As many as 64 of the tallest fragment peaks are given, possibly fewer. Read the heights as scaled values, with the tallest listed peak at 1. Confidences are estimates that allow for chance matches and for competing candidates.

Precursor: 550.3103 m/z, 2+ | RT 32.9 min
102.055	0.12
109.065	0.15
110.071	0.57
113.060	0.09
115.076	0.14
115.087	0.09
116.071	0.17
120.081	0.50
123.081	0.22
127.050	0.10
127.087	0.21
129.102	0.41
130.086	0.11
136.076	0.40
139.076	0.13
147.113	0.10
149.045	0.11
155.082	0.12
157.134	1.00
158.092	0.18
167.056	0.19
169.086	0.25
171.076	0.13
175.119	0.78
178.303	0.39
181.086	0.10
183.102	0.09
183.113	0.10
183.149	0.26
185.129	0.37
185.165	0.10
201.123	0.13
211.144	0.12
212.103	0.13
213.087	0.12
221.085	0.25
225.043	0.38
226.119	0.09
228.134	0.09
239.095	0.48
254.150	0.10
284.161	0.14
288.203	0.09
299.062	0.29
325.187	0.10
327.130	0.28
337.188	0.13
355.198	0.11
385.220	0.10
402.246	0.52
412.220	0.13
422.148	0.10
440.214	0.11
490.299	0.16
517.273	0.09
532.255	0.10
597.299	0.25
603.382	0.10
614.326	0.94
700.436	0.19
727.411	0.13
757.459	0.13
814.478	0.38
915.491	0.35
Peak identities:
175.119 → y1 +R
288.203 → y2 +L
402.246 → y3 +N
517.273 → y4 +D
614.326 → y5 +P
727.411 → y6 +I
915.491 → y8 +ST
185.129 → b2 +AI
158.092 → y1-NH3
385.220 → y3-NH3
597.299 → y5-NH3
254.150 → b3-H2O
355.198 → b4-H2O
157.134 → a2
327.130 → internal PDN
440.214 → internal IPDN
Possible sequences:
1) AISTIPDNLR	99%
Modifications: none | Molecular formula: C47H82N14O16 | Precursor mass error: +2.5 ppm | Intensity explained: 37% | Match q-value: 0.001 | Protein: RNA helicase (O3P69_009134, A0AAW0TAG5) | Location: 516-525 | Observed mass: 1098.606 Da | Stretches of unproven order: A1-I2, S3-T4

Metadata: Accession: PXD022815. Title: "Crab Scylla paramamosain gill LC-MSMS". Sample: Scylla paramamosain. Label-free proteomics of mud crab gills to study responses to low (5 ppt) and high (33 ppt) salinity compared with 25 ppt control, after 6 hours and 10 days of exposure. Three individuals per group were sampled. Protease for the digest: trypsin. Instrument: Orbitrap Fusion Lumos (fragmentation by HCD).